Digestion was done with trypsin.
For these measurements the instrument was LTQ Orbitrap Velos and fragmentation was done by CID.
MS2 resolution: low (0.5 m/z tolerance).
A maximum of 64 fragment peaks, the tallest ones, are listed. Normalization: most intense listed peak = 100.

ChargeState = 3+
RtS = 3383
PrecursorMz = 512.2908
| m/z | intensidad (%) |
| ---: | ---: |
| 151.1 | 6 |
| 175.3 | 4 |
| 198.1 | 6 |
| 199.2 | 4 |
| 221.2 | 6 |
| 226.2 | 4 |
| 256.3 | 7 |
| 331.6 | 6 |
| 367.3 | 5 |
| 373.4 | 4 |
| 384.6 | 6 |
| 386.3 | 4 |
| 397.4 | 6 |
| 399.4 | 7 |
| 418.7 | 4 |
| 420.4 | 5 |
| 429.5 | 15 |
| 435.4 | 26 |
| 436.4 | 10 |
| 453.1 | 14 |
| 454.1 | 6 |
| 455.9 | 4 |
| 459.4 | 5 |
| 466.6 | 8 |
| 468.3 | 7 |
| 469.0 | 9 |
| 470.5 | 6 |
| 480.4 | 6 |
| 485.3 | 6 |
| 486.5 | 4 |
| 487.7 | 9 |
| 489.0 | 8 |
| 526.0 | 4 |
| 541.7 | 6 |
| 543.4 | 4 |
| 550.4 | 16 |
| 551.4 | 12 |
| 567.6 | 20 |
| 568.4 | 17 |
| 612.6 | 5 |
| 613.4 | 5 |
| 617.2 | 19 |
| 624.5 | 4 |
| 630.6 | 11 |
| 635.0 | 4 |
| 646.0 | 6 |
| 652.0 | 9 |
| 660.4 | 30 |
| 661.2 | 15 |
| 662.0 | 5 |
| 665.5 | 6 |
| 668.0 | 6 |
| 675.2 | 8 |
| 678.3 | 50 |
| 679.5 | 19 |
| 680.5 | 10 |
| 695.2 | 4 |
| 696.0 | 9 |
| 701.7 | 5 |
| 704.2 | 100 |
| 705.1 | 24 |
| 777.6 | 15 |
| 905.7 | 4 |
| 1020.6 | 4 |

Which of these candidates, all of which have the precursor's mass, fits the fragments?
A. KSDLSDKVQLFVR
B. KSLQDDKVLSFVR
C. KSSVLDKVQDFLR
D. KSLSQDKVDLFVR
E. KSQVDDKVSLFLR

KSSVLDKVQDFLR, labeled C. Matches (b and y ions) = 7 for A, 4 for B, 16 for C, 4 for D and 10 for E.

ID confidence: 99%
Peak annotations:
175.3,y1
429.5,b8++
435.4,y3
436.4,y3 13C
453.1,y7++
550.4,y4
567.6,y9++
617.2,y10++
624.5,b11++
630.6,b6
660.4,y11++
678.3,y5
704.2,y12++
777.6,y6
905.7,y7
1020.6,y8